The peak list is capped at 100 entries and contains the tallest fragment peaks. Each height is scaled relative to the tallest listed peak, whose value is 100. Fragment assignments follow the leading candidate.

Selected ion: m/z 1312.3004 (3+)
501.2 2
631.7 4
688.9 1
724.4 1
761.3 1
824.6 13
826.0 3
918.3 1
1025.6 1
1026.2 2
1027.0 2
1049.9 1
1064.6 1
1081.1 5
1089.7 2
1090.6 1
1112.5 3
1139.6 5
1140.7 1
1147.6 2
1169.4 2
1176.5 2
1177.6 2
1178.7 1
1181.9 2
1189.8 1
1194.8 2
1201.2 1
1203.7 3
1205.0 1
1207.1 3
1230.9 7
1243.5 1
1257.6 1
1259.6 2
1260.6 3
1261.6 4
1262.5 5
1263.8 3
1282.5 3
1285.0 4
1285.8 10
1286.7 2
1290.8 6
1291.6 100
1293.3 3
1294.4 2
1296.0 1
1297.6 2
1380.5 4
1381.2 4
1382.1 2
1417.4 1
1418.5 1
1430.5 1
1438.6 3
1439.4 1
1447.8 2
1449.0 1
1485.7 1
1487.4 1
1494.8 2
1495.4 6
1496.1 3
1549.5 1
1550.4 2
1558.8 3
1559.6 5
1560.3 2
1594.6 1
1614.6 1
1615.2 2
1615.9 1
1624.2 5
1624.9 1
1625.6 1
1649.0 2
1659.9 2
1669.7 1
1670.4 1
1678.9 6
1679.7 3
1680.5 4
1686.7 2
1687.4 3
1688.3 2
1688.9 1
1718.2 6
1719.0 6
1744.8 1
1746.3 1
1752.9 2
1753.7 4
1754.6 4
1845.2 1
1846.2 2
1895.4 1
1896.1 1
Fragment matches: y10 at 1261.6, y14^2 at 824.6, y19^2 at 1089.7, y22^2 at 1259.6, y24^2 at 1380.5, y27^2 at 1558.8, y29^2 at 1687.4, b10 at 1176.5, b10+i at 1177.6
Suggested sequence: M[Oxidation]VALMQEKNDLQLQVQSEADSLADAEERC[Carbamidomethyl]DQLIK [moderate]; MVALM[Oxidation]QEKNDLQLQVQSEADSLADAEERC[Carbamidomethyl]DQLIK [very low]
From protein: Myosin-1 (Myh1, Q5SX40); Position in protein: 884-917; Organism: Mus musculus; Measured neutral mass: 3933.879 Da

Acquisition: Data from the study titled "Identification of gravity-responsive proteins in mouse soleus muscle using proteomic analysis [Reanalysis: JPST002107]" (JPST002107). This one is from Mus musculus. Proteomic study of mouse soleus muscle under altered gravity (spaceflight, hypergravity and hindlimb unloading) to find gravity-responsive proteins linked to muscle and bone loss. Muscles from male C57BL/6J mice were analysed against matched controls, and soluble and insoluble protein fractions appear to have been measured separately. Proteins were cut into peptides with trypsin. Instrument for these spectra: LTQ Orbitrap Elite. The fragment scans are low resolution (about ±0.5 m/z).